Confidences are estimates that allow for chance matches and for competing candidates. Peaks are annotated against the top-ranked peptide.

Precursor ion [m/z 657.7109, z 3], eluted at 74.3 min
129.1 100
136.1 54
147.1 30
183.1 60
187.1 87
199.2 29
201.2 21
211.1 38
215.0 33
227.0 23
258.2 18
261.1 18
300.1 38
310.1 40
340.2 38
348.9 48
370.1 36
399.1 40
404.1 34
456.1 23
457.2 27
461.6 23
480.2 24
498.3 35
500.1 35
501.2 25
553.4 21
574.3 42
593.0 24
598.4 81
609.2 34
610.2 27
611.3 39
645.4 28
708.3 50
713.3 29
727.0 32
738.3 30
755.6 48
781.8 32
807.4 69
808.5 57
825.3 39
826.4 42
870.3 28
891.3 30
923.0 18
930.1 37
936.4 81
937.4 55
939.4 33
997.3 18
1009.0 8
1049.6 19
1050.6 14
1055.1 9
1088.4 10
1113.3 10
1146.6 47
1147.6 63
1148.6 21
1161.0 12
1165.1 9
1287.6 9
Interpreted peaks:
147.1  y1 +K
310.1  y2 +Y
480.2  y4 +AV
609.2  y5 +E
708.3  y6 +V
807.4  y7 +V
936.4  y8 +E
1049.6  y9 +L
1146.6  y10 +P
215.0  b2 +TL
456.1  b4 +KL
553.4  b5 +P
825.3  b8 +GSQ
461.6  b9++ +P
781.8  b15++
129.1  y1-H2O
187.1  a2
136.1  Imm-Y
937.4  y8 13C
1050.6  y9 13C
Hits:
#1 TLKLPGSQPLEVVEAVYK - 0.99
Formula: C91H151N21O27 | Explained intensity: 39% | Bond coverage: 13 of 17 | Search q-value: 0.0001

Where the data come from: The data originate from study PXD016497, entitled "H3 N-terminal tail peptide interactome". Species of origin: Xenopus laevis. Conditions of this sample: material: egg extract; extract: biotinylated H3.3 N-terminal tail peptide pull-down, streptavidin beads. The peptides result from digestion with trypsin. Recorded with HCD fragmentation (instrument: Orbitrap Fusion). Low-resolution MS/MS; allow 0.5 m/z on fragment masses.